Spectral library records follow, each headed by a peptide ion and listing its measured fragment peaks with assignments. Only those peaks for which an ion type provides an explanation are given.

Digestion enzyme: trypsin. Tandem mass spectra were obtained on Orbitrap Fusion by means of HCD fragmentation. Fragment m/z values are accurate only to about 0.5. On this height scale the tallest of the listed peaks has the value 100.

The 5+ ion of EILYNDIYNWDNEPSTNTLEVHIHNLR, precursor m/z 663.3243
136.0, int 100 imm. Y
159.1, int 34 imm. W
215.2, int 39 a2+
243.1, int 19 b2+
445.0, int 31 y7++
501.3, int 18 b4-H2O+
509.5, int 18 y8++
519.3, int 20 b4+
539.4, int 40 y4+
540.3, int 18 y4+ isotope
544.7, int 36 y14+++
566.0, int 43 y9++
616.4, int 34 y10++ or b5-NH3+
633.4, int 22 b5+
652.4, int 26 y5+
748.3, int 29 b6+
767.6, int 34 y13++
789.5, int 45 y6+
790.5, int 18 y6+ isotope
816.1, int 93 y14++
880.8, int 20 y15++
888.5, int 23 y7+
995.1, int 16 y17++
Conf.: 99%

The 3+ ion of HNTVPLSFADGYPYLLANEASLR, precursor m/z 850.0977
120.1, int 30 imm. F
136.1, int 75 imm. Y
353.3, int 13 b3+
434.3, int 16 b4-H2O+
446.3, int 13 y4+
452.3, int 50 b4+
453.3, int 15 b4+ isotope
623.7, int 24 y11++
662.4, int 38 b6+
663.4, int 17 b6+ isotope
689.4, int 34 y6+
731.4, int 27 b7-H2O+
749.4, int 100 b7+
750.4, int 27 b7+ isotope
760.5, int 57 y7+
761.4, int 21 y7+ isotope
873.5, int 58 y8+
874.5, int 28 y8+ isotope
896.5, int 14 b8+
967.6, int 12 b9+
986.6, int 38 y9+
1139.6, int 35 b11+
1140.6, int 25 b11+ isotope
1149.7, int 18 y10+
1246.7, int 36 y11+
1247.7, int 27 y11+ isotope
Conf.: 99%

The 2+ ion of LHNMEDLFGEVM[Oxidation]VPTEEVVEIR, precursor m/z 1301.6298
175.2, int 14 y1+
223.2, int 6 a2+
234.2, int 7 b2-NH3+
251.1, int 39 b2+
288.2, int 18 y2+
365.3, int 26 b3+
366.2, int 7 b3+ isotope
417.3, int 12 y3+
496.2, int 12 b4+
516.3, int 11 y4+
615.5, int 13 y5+
625.3, int 21 b5+
626.4, int 10 b5+ isotope
643.4, int 6 b11++
722.3, int 7 b6-H2O+
723.3, int 10 b6-NH3+
740.3, int 35 b6+
741.3, int 11 b6+ isotope
744.5, int 10 y6+
825.5, int 12 a7+
835.5, int 5 b7-H2O+
836.4, int 7 b7-NH3+
853.5, int 29 b7+
854.4, int 17 b7+ isotope
873.5, int 8 y7+
972.5, int 8 a8+
974.6, int 6 y8+
982.5, int 5 b8-H2O+
983.5, int 8 b8-NH3+
984.7, int 6 b8-NH3+ isotope
1000.5, int 40 b8+
1001.5, int 24 b8+ isotope
1057.5, int 10 b9+
1058.6, int 6 b9+ isotope
1071.7, int 100 y9+
1072.6, int 58 y9+ isotope
1170.8, int 11 y10+
1171.8, int 7 y10+ isotope
1186.6, int 10 b10+
1602.9, int 9 y14+
Conf.: 99%

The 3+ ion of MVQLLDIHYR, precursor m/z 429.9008
175.2, int 21 y1+
203.2, int 100 a2+
231.1, int 8 b2+
238.3, int 21 y3++
294.9, int 17 y4++
338.2, int 27 y2+
341.2, int 15 b3-H2O+
352.3, int 12 y5++
408.6, int 17 y6++
458.2, int 10 y3-NH3+
475.3, int 37 y3+
476.3, int 13 y3+ isotope
571.2, int 8 y4-NH3+
588.3, int 51 y4+
589.3, int 12 y4+ isotope
703.5, int 50 y5+
704.4, int 17 y5+ isotope
816.5, int 41 y6+
929.5, int 22 y7+
930.6, int 8 y7+ isotope
Conf.: 99%

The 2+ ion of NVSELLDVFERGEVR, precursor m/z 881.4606
175.1, int 31 y1+
186.1, int 25 a2+
214.2, int 17 b2+
274.2, int 63 y2+
412.2, int 10 b4-H2O+
430.3, int 11 b4+
460.3, int 9 y4+
496.4, int 100 y8++
543.2, int 9 b5+
610.4, int 7 y10++
616.4, int 16 y5+
656.4, int 9 b6+
667.0, int 27 y11++
728.4, int 9 y6-NH3+
731.6, int 7 y12++
745.4, int 10 y6+
771.5, int 13 b7+
775.2, int 18 y13++
824.7, int 8 y14++
872.8, int 82 p-H2O++
875.5, int 11 y7-NH3+
892.5, int 7 y7+
974.5, int 8 y8-NH3+
991.6, int 26 y8+
992.5, int 8 y8+ isotope
1089.6, int 17 y9-NH3+
1090.6, int 9 y9-NH3+ isotope
1202.7, int 8 y10-NH3+
1488.8, int 16 b13+
1489.8, int 7 b13+ isotope
Conf.: 99%

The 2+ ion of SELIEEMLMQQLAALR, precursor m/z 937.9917
175.1, int 33 y1+
189.1, int 17 a2+
199.2, int 15 b2-H2O+
217.2, int 56 b2+
288.3, int 22 y2+
330.2, int 77 b3+
359.3, int 45 y3+
415.2, int 14 a4+
430.3, int 40 y4+
443.3, int 27 b4+
543.4, int 33 y5+
572.4, int 17 b5+
671.5, int 33 y6+
672.4, int 14 y6+ isotope
683.4, int 14 b6-H2O+
701.4, int 27 b6+
799.6, int 69 y7+
800.6, int 20 y7+ isotope
814.4, int 13 b7-H2O+
832.4, int 20 b7+
927.5, int 14 b8-H2O+
930.6, int 100 y8+
931.6, int 42 y8+ isotope
945.5, int 18 b8+
1043.7, int 65 y9+
1044.6, int 36 y9+ isotope
1174.7, int 29 y10+
1175.7, int 19 y10+ isotope
1303.8, int 13 y11+
1432.9, int 23 y12+
Conf.: 99%